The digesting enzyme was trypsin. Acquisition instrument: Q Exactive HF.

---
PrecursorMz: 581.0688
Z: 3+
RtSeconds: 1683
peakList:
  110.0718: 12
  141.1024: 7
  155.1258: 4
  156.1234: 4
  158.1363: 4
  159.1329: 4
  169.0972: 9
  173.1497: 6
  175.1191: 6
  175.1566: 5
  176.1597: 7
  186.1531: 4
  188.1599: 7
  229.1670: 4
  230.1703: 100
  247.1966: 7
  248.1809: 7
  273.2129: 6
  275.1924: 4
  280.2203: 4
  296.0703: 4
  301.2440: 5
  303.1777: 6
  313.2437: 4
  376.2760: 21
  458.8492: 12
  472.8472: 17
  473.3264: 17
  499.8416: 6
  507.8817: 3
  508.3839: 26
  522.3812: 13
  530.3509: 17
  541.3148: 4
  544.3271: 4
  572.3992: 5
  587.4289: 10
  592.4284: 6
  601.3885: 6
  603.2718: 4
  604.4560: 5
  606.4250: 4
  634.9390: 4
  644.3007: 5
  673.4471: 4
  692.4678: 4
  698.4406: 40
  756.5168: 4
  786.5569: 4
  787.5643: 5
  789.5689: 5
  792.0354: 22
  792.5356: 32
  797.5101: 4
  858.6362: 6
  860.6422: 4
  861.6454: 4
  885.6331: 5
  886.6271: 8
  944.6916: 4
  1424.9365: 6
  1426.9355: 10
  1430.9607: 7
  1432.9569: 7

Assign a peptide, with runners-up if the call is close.
(tmt)-K(tmt)K(tmt)VPAGPK(tmt) (confident, 99%)

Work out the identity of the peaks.
376.2760 = y_1 | 473.3264 = y_2 | 530.3509 = y_3 | 601.3885 = y_4 | 698.4406 = y_5 | 797.5101 = y_6 | 587.4289 = b_1 | 944.6916 = b_2 | 472.8472 = b_2²⁺ | 522.3812 = b_3²⁺ | 606.4250 = b_5²⁺ | 634.9390 = b_6²⁺ | 230.1703 = whole tag

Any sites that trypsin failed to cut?
2 left uncut: after K1 and K2.